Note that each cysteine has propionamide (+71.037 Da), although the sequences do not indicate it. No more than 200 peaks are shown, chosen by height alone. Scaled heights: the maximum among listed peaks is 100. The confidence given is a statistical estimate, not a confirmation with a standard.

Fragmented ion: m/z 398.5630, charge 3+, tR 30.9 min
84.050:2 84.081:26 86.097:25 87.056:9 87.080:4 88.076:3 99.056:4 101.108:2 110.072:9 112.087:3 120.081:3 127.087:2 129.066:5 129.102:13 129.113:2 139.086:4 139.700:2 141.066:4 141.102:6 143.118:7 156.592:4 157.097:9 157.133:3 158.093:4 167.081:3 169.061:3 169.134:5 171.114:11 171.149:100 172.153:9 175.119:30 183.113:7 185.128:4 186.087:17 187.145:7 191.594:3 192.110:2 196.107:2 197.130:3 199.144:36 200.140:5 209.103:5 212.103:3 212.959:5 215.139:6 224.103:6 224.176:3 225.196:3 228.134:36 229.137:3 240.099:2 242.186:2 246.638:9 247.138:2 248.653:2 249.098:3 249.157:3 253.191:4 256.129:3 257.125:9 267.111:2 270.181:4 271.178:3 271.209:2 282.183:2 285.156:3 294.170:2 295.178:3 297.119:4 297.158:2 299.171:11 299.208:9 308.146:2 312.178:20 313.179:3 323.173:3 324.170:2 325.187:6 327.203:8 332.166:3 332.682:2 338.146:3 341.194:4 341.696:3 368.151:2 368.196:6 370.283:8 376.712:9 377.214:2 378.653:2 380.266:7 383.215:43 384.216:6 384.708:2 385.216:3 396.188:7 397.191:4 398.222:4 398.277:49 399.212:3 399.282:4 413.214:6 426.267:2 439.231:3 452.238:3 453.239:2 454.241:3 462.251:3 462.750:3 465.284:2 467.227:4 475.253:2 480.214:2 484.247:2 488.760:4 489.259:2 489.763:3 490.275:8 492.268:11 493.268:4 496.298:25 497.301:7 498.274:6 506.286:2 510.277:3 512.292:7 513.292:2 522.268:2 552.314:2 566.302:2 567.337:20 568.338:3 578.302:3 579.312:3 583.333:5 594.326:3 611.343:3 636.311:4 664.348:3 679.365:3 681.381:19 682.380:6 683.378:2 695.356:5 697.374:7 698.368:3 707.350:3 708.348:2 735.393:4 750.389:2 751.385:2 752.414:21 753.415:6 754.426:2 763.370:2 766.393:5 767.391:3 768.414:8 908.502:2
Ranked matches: not identified

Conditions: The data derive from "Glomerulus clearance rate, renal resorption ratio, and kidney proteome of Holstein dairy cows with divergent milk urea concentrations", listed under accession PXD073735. Organism of origin: Bos taurus. Sample conditions: strain: German Holstein; material: kidney cortex and medulla; medium: total mixed ration, 15% crude protein. The proteins underwent trypsin digestion. Note that the instrument was Q Exactive HF.